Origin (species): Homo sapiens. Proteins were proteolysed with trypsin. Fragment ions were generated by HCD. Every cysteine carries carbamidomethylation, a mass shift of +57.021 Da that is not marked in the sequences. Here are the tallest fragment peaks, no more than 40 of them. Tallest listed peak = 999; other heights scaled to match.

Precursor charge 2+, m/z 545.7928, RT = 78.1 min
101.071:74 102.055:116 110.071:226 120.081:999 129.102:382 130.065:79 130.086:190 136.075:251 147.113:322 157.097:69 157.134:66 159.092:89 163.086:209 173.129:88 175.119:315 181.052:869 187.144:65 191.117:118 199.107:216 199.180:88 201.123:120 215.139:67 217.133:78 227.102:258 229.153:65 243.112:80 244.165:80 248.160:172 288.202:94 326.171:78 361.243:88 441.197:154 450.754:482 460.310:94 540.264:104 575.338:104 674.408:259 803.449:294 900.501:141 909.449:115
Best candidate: (+43.01)-FPEVDVLTK [99%]
Modified residues: carbamylation on the N-terminus; Elemental formula: C50H79N11O16; Monoisotopic mass: 1089.5706 Da; Explained intensity: 62%; Organism: Homo sapiens; Observed mass: 1089.571 Da; Stretches of unproven order: none
Peak assignments: 147.11 -> y1; 248.16 -> y2; 361.24 -> y3; 460.31 -> y4; 575.34 -> y5; 674.41 -> y6; 803.45 -> y7; 900.50 -> y8; 450.75 -> y8++; 129.10 -> y1-H2O; 130.09 -> y1-NH3; 163.09 -> a1; 187.14 -> LT-CO internal; 199.11 -> PE-CO internal; 215.14 -> LT internal; 227.10 -> PE internal; 326.17 -> PEV internal; 441.20 -> PEVD internal; 540.26 -> PEVDV internal; 102.06 -> imm. E; 120.08 -> imm. F